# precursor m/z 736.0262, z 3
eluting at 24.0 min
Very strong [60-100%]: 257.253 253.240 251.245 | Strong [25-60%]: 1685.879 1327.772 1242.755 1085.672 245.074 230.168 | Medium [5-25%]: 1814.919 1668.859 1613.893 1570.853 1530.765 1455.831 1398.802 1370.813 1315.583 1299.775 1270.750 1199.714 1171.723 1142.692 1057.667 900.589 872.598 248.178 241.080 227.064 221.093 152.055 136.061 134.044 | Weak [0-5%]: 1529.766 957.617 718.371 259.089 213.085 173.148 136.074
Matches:
1. NAK[+229.1629]K[+229.1629]GQGGAGAGDDEEED	0.99
Modified residues: a TMT 6/10/11-plex tag on K3 and a TMT 6/10/11-plex tag on K4; Protein match: Small ribosomal subunit protein uS4 (RPS9, P46781); Protein positions: 177-194; Protein's organism: Homo sapiens; Precursor neutral mass: 2205.057 Da
Peak identities: 134.04 [y1], 230.17 [whole tag], 245.07 [y2-H2O], 872.60 [a4], 900.59 [b4], 957.62 [b5], 1085.67 [b6], 1142.69 [b7], 1171.72 [a8], 1199.71 [b8], 1242.76 [a9], 1270.75 [b9], 1299.78 [a10], 1327.77 [b10], 1370.81 [a11], 1398.80 [b11], 1455.83 [b12], 1570.85 [b13], 1668.86 [b14-NH3], 1685.88 [b14], 1814.92 [b15]

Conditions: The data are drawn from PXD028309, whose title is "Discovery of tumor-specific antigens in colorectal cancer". Organism of origin: Homo sapiens. Sample details: material: cells; strain: RKO; clinical group: colorectal carcinoma; extract: MHC class I immunoprecipitation (W6/32); tmt channels: four technical replicates of one cell line (126-129). The sample was digested using trypsin. Data were collected on Orbitrap Exploris 480.